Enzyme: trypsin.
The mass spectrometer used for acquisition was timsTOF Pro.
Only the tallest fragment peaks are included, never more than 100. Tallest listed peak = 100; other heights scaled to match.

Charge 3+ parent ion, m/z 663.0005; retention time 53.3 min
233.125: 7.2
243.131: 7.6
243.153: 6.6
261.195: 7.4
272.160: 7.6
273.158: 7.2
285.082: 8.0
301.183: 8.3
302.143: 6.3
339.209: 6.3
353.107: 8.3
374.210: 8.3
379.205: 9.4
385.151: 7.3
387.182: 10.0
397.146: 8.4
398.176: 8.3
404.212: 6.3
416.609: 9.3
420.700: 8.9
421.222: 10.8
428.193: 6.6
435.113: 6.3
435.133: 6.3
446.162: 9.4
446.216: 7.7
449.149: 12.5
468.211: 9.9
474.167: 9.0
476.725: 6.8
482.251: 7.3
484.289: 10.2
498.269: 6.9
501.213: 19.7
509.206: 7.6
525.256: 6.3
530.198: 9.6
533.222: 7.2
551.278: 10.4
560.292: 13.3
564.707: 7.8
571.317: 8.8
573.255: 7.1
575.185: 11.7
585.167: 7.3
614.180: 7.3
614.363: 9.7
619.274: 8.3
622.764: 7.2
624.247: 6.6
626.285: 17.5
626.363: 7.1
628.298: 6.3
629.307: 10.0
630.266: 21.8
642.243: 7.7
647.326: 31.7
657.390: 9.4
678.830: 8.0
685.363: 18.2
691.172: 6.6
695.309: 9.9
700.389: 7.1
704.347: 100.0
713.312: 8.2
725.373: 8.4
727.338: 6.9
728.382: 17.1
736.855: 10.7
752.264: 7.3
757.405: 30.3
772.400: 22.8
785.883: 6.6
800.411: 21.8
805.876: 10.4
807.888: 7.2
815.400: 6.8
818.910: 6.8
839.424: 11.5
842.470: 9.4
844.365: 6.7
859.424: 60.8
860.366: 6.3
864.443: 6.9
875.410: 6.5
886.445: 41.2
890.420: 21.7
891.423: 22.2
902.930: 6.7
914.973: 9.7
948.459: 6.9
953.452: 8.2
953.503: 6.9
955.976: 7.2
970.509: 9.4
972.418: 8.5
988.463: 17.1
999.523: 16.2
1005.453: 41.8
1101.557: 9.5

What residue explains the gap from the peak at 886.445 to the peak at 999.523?
Peak-to-peak difference 113.078; matches leucine or isoleucine (L/I), residue mass 113.084.

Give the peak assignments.
y4 484.289, y5 +S 571.317, y6 +N 685.363, y7 +S 772.400, y8 +S 859.424, y9 +E 988.463, y10 +L 1101.557, y10²⁺ 551.278, y13²⁺ +IEE 736.855, y16²⁺ +LDK 914.973, b3 +SAL 272.160, b4 +D 387.182, b7 +KIE 757.405, b7²⁺ 379.205, b8 +E 886.445, b9 +L 999.523

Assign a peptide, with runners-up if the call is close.
SALDKIEELESSNSHLSK
Certainty: very strong

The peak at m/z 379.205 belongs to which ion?
The annotation at m/z 379.205 is b7²⁺, which stands for the first 7 residues (SALDKIE), charge 2+.

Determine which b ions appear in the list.
b3, b4, b7, b8 and b9.

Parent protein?
Leucine-rich repeat flightless-interacting protein 2-like (LOC113108619, A0A6P6Q618, Carassius auratus), residues 70 to 87; number of other genes with the same peptide: 15.